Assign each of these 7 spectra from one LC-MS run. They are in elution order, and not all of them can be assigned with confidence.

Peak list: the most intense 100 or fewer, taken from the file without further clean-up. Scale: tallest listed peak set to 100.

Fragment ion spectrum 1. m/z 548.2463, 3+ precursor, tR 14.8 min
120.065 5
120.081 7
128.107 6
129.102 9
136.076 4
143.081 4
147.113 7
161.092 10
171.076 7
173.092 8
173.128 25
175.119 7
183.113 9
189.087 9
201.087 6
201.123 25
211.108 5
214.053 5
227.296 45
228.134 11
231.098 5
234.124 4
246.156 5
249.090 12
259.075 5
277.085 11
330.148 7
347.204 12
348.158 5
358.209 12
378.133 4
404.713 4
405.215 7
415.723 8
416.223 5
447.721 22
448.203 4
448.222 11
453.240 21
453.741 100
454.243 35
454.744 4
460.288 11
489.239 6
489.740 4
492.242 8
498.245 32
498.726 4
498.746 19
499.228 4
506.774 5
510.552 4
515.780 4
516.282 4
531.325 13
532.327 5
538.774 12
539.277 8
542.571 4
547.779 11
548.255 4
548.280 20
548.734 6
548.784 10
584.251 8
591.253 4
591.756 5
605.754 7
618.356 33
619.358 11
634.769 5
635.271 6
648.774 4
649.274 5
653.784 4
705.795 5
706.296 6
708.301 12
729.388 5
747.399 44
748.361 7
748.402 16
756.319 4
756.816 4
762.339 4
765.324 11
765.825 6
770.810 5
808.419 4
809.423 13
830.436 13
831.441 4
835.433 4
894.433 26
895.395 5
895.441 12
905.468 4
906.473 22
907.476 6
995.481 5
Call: LNFSHGTHEYHAET
Posterior probability: 95%
Modifications: none | Formula: C72H99N21O24 | Matched intensity: 10% | Bond coverage: 5 of 13 | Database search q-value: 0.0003 | From protein: Pyruvate kinase PKM (PKM, P14618) | Organism: Homo sapiens | Specificity: one end was not made by the enzyme
Fragment assignments: y1 (120.065), immonium F (120.081), immonium Y (136.076), b2-17 (211.108), b2 (228.134), y2-18 (231.098), y13^3+ (510.552), p-17^3+ (542.571), y10^2+ (591.253), y10^2+ M+1 (591.756), y11^2+ (634.769), y11^2+ M+1 (635.271), b11-17^2+ (653.784), y12^2+ (708.301), y13-18^2+ (756.319), y13-18^2+ M+1 (756.816), b13^2+ (762.339), y13^2+ (765.324), y13^2+ M+1 (765.825)

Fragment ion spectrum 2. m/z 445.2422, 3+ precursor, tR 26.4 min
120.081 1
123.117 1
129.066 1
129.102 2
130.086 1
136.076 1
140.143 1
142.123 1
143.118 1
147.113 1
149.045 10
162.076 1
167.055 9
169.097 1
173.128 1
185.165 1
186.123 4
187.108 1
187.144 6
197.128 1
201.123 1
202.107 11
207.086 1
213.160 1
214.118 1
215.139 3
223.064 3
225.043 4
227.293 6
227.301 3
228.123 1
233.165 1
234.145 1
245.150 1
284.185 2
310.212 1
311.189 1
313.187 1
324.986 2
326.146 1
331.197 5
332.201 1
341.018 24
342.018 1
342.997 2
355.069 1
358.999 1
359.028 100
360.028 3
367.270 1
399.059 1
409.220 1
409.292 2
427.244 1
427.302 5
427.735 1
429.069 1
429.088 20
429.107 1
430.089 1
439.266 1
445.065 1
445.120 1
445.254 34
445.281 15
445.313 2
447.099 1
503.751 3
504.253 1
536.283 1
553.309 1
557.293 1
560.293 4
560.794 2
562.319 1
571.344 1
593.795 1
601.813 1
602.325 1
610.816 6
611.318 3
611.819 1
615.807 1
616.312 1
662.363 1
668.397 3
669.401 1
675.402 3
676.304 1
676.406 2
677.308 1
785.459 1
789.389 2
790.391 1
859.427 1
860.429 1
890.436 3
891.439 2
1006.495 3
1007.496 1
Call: ITIFQERDPSK
Posterior probability: 90%
Modifications: none | Formula: C59H96N16O19 | Matched intensity: 14% | Bond coverage: 8 of 10 | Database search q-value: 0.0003 | From protein: Glyceraldehyde-3-phosphate dehydrogenase (GAPDH, P04406) | Organism: Homo sapiens | Specificity: one end was not made by the enzyme
Fragment assignments: immonium F (120.081), y1-18 (129.102), y1-17 (130.086), y1 (147.113), a2 (187.144), b2-18 (197.128), b2 (215.139), y2 (234.145), b3-18 (310.212), y3-18 (313.187), y3 (331.197), y3 M+1 (332.201), y8^2+ (503.751), y8^2+ M+1 (504.253), y9^2+ (560.293), y9^2+ M+1 (560.794), y10-18^2+ (601.813), y5 (602.325), y10^2+ (610.816), y10^2+ M+1 (611.318), y10^2+ M+2 (611.819), y7 (859.427), y7 M+1 (860.429), y8 (1006.495), y8 M+1 (1007.496)

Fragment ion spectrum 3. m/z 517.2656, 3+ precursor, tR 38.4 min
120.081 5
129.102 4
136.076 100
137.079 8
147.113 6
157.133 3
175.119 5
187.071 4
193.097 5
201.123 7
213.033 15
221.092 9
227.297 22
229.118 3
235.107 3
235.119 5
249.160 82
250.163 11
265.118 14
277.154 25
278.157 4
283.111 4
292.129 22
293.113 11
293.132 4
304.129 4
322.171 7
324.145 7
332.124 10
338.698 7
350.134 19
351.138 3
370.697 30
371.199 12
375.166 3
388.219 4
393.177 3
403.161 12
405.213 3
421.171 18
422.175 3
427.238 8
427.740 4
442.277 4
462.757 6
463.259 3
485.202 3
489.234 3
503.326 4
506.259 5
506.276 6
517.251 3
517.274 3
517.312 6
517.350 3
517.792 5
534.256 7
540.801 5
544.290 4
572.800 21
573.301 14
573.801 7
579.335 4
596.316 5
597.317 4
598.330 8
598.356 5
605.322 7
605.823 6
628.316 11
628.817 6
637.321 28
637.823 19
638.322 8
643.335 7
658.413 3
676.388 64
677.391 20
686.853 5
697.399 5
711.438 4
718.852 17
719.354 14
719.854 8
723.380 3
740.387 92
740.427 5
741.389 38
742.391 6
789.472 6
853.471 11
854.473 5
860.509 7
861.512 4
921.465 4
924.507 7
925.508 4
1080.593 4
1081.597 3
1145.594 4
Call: IYEGYALPHAIM(ox)R
Posterior probability: 99%
Modifications: oxidation on M12 | Formula: C71H108N18O19S | Matched intensity: 83% | Bond coverage: 10 of 12 | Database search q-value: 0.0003 | Specificity: one end was not made by the enzyme
Fragment assignments: immonium Y (136.076), immonium Y M+1 (137.079), y1 (175.119), EG internal (187.071), GY-28 internal (193.097), GY internal (221.092), YA internal (235.107), PH internal (235.119), a2 (249.160), a2 M+1 (250.163), YE-28 internal (265.118), b2 (277.154), b2 M+1 (278.157), GYA internal (292.129), YE internal (293.113), GYA internal M+1 (293.132), y5^2+ (322.171), YEG-18 internal (332.124), y6-64^2+ (338.698), YEG internal (350.134), YEG internal M+1 (351.138), y6^2+ (370.697), y6^2+ M+1 (371.199), GYAL internal (405.213), EGYA internal (421.171), EGYA internal M+1 (422.175), y7^2+ (427.238), y7^2+ M+1 (427.740), y4-64 (442.277), y8^2+ (462.757), y8^2+ M+1 (463.259), y4 (506.276), y10-64^2+ (540.801), y9^2+ (544.290), y10^2+ (572.800), y10^2+ M+1 (573.301), y10^2+ M+2 (573.801), y5-64 (579.335), y11-64^2+ (605.322), y11-64^2+ M+1 (605.823), y11-18^2+ (628.316), y11-18^2+ M+1 (628.817), y11^2+ (637.321), y11^2+ M+1 (637.823), y11^2+ M+2 (638.322), y5 (643.335), y6-64 (676.388), y6-64 M+1 (677.391), y12-64^2+ (686.853), y12^2+ (718.852), y12^2+ M+1 (719.354), y12^2+ M+2 (719.854), y6 (740.387), y6 M+1 (741.389), y6 M+2 (742.391), y7-64 (789.472), y7 (853.471), y7 M+1 (854.473), y8-64 (860.509), y8-64 M+1 (861.512), y8 (924.507), y8 M+1 (925.508), y10-64 (1080.593), y10-64 M+1 (1081.597)

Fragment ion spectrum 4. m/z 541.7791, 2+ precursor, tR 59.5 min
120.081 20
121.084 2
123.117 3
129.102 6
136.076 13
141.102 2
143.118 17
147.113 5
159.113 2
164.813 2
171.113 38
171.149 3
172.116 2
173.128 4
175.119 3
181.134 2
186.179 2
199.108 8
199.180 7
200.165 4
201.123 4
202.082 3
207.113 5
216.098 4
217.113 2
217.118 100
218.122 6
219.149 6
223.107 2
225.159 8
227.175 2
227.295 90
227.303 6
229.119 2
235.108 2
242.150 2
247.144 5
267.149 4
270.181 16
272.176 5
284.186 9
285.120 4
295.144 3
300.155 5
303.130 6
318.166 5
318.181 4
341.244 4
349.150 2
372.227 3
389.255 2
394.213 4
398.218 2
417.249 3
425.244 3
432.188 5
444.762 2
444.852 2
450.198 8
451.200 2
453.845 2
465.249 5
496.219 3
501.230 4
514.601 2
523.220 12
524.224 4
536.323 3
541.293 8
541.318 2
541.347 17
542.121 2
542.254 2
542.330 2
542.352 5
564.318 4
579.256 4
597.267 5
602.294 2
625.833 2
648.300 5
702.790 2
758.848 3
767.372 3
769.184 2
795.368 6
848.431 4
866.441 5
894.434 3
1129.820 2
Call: VAVFFSNTPT
Posterior probability: 99%
Modifications: none | Formula: C51H75N11O15 | Matched intensity: 53% | Bond coverage: 6 of 9 | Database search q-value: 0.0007 | From protein: Collagen alpha-3(VI) chain (COL6A3, P12111) | Organism: Homo sapiens | Specificity: one end was not made by the enzyme
Fragment assignments: immonium F (120.081), immonium F M+1 (121.084), a2 (143.118), b2 (171.113), b2 M+1 (172.116), y2-18 (199.108), SN internal (202.082), FS-28 internal (207.113), NT internal (216.098), y2 (217.118), y2 M+1 (218.122), VF-28 internal (219.149), FS internal (235.108), VF internal (247.144), FF-28 internal (267.149), b3 (270.181), SNT-18 internal (285.120), FF internal (295.144), y3-18 (300.155), SNT internal (303.130), y3 (318.166), AVF internal (318.181), FSN internal (349.150), a4 (389.255), VFF internal (394.213), b4 (417.249), FSNT internal (450.198), FSNT internal M+1 (451.200), AVFF internal (465.249), FFSN internal (496.219), y5-18 (501.230), a5 (536.323), b5 (564.318), y6-18 (648.300), y7-18 (795.368), b8-18 (848.431), b8 (866.441), y8-18 (894.434)

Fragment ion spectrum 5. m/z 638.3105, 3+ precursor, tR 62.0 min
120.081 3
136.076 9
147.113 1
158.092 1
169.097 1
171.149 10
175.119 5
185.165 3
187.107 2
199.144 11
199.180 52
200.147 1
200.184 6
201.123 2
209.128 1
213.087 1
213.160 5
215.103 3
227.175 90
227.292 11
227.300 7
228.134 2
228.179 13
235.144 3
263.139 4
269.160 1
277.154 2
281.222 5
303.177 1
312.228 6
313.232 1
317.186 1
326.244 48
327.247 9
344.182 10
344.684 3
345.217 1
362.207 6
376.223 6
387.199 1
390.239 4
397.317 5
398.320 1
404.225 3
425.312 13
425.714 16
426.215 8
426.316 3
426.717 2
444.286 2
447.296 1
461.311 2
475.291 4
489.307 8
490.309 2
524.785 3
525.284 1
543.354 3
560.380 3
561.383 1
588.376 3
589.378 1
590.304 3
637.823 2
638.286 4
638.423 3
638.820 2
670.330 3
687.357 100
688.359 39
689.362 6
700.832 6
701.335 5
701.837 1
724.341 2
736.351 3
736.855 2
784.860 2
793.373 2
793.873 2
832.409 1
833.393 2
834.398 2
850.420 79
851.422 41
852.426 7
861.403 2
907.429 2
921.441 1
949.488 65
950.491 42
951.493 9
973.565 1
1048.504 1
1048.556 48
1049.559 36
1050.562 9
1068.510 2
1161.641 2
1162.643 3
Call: VDINAPDVEVHGPDWHL
Posterior probability: 90%
Modifications: none | Formula: C86H125N23O27 | Matched intensity: 3% | Bond coverage: 8 of 16 | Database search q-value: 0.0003 | From protein: Neuroblast differentiation-associated protein AHNAK (AHNAK, Q09666) | Organism: Homo sapiens | Specificity: one end was not made by the enzyme
Fragment assignments: a2 (187.107), b2 (215.103), y2 (269.160), y12^2+ (700.832), y12^2+ M+1 (701.335), y12^2+ M+2 (701.837), y6 (724.341), y13^2+ (736.351), y13^2+ M+1 (736.855), y14-17^2+ (784.860), y14^2+ (793.373), y14^2+ M+1 (793.873), y7 (861.403), y16^2+ (907.429)

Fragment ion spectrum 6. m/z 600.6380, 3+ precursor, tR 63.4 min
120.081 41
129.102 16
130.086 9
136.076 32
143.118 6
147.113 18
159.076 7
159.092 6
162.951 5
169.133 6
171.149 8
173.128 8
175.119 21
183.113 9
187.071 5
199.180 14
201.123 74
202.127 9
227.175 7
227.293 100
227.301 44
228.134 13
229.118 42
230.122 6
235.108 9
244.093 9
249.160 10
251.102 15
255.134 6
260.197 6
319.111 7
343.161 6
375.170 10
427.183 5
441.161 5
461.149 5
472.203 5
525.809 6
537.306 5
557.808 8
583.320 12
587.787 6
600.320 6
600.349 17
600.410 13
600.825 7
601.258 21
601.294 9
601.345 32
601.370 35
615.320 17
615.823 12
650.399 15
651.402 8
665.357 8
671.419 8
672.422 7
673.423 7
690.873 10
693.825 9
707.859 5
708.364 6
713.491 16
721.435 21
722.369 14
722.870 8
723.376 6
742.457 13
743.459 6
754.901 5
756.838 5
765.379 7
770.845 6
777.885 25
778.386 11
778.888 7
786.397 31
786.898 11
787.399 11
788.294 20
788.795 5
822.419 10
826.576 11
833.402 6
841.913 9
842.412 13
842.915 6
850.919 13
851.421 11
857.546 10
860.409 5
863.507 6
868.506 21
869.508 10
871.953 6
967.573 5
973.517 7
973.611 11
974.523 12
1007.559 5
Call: VEQDVDM(ox)VFASFIRK
Posterior probability: 98%
Modifications: oxidation on M7 | Formula: C80H126N20O25S | Matched intensity: 41% | Bond coverage: 11 of 14 | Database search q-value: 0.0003 | From protein: Pyruvate kinase PKM (PKM, P14618) | Organism: Homo sapiens | Specificity: one end was not made by the enzyme
Fragment assignments: immonium F (120.081), y1-18 (129.102), y1-17 (130.086), y1 (147.113), a2 (201.123), a2 M+1 (202.127), b2 (229.118), b2 M+1 (230.122), QDV internal (343.161), b4 (472.203), y9-64^2+ (525.809), y9^2+ (557.808), y10-64^2+ (583.320), y10^2+ (615.320), y10^2+ M+1 (615.823), y5 (650.399), y5 M+1 (651.402), y6 (721.435), y12^2+ (722.369), y12^2+ M+1 (722.870), y12^2+ M+2 (723.376), y13-17^2+ (777.885), y13-17^2+ M+1 (778.386), y13-17^2+ M+2 (778.888), y13^2+ (786.397), y13^2+ M+1 (786.898), y13^2+ M+2 (787.399), y14-18^2+ (841.913), y14-17^2+ (842.412), y14-17^2+ M+1 (842.915), y14^2+ (850.919), y14^2+ M+1 (851.421), y7 (868.506), y7 M+1 (869.508), y8 (967.573)

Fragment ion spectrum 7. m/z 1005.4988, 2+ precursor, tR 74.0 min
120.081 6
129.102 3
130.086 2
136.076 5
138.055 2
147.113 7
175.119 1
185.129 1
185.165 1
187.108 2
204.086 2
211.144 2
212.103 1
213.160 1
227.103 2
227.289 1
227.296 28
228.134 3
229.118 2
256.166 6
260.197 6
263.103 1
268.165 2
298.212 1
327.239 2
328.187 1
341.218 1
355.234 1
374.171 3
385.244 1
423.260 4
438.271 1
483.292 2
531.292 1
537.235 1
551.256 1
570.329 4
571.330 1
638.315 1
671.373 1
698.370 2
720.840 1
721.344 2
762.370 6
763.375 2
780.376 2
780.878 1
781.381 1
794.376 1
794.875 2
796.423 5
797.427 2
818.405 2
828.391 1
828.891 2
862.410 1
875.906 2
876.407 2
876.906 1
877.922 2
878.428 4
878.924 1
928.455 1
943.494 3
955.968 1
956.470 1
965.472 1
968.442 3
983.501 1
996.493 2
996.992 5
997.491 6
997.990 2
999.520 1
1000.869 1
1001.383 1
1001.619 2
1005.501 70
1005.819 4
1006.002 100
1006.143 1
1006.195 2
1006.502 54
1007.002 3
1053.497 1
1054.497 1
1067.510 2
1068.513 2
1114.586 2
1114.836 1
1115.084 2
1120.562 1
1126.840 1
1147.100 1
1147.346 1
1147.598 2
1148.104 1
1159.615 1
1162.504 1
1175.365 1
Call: not identified

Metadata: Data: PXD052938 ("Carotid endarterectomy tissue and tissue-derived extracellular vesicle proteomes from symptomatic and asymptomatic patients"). The analysed material came from Homo sapiens. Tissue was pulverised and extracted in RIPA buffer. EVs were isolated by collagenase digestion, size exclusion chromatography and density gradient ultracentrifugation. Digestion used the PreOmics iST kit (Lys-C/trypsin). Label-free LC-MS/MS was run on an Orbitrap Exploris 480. Digestion of the proteins employed trypsin. How were the spectra acquired? On Orbitrap Exploris 480, using HCD.